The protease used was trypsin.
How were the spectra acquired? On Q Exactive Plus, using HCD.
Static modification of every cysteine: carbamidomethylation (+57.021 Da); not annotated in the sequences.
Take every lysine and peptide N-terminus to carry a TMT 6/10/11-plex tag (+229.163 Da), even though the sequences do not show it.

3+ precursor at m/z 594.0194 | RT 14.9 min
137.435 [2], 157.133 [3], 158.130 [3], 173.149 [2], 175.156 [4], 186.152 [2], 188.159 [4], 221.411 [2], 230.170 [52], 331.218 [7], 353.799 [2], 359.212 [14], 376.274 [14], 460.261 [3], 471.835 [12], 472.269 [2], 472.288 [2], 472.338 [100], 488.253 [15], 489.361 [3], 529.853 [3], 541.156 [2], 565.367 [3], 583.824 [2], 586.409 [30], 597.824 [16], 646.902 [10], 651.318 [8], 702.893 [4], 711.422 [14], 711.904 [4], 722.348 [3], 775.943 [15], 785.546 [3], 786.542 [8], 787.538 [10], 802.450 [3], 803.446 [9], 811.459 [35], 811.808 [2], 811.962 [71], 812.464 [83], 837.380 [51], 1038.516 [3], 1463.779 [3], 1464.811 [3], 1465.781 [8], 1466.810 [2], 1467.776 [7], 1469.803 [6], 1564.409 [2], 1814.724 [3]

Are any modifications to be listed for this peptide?
No reportable modification.

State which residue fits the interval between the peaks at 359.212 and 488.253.
Spacing 129.041 -> glutamate (E), residue mass 129.043.

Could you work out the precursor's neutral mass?
A neutral mass of 1779.036 Da follows from (m/z − 1.00728) × 3.

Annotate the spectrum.
230.170 [cleaved tag] | 331.218 [a1] | 359.212 [b1] | 376.274 [y1] | 460.261 [a2] | 472.338 [y4^2] | 488.253 [b2] | 489.361 [y2] | 529.853 [y5^2] | 565.367 [y6^2] | 586.409 [y3] | 597.824 [b6^2] | 646.902 [y7^2] | 651.318 [b3] | 702.893 [b8^2] | 711.422 [y8^2] | 722.348 [b4] | 837.380 [b5]

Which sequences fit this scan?
EEYADKPLK
Conf.: very high, 99%

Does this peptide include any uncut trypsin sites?
No.